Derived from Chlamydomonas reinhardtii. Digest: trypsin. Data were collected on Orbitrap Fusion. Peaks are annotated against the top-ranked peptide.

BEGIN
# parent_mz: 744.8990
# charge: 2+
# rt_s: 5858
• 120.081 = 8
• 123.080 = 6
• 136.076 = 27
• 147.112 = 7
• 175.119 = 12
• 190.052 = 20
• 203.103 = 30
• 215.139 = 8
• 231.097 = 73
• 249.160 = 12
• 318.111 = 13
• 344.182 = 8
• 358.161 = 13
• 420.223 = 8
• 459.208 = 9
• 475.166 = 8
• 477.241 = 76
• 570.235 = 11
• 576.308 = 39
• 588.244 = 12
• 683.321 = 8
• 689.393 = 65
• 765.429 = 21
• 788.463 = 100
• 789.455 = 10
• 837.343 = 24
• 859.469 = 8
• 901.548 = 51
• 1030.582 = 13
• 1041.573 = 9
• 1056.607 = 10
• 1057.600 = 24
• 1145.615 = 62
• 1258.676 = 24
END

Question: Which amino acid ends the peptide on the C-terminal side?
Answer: Arginine [R].

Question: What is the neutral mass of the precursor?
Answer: By the relation M = (m/z − 1.00728) × 2, M is 1487.783 Da.

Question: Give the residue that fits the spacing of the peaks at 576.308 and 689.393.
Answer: Delta = 113.085; match: leucine or isoleucine (L/I) (residue mass 113.084).

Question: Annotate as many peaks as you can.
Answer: y1 +R 175.119 | y4 +GST 420.223 | y5 +G 477.241 | y6 +V 576.308 | y7 +L 689.393 | y8 +V 788.463 | y9 +I 901.548 | y10 +E 1030.582 | y11 +D 1145.615 | b2 +TE 231.097 | b3 +I 344.182 | b4 +D 459.208 | b5-H2O 570.235 | b6-H2O 683.321 | a2 203.103 | int(EID) 358.161

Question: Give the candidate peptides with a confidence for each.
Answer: TEIDEIVLVGGSTR
Confidence: confident

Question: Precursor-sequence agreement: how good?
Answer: Theory gives m/z 744.8988; the error is then +0.2 ppm.